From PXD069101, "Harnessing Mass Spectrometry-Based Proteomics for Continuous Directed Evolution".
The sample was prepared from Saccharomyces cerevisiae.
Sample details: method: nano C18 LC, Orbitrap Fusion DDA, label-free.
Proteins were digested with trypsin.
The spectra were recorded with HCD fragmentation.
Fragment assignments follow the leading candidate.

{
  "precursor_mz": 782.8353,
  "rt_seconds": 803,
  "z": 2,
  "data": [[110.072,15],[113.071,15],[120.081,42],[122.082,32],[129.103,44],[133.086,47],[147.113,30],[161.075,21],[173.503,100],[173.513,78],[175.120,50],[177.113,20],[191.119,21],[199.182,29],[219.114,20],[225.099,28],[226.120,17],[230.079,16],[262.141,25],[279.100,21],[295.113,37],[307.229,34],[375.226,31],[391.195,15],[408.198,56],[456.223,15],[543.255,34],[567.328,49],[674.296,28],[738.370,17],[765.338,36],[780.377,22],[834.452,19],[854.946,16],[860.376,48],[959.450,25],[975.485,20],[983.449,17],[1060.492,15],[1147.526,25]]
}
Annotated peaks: 147.113 (y1 +K), 262.141 (y2 +D), 456.223 (y4 +HG), 543.255 (y5 +S), 674.296 (y6 +M), 860.376 (y7 +W), 959.450 (y8 +V), 1060.492 (y9 +T), 1147.526 (y10 +S), 129.103 (y1-H2O), 161.075 (a2), 110.072 (imm. H)
Peptide candidates: {"GMNDSTVWMSHGDK": 0.99}
Modifications: none
Theoretical neutral mass: 1563.6446 Da
Explained intensity: 26%
Bonds covered: 9 of 13
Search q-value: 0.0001
Species: Saccharomyces cerevisiae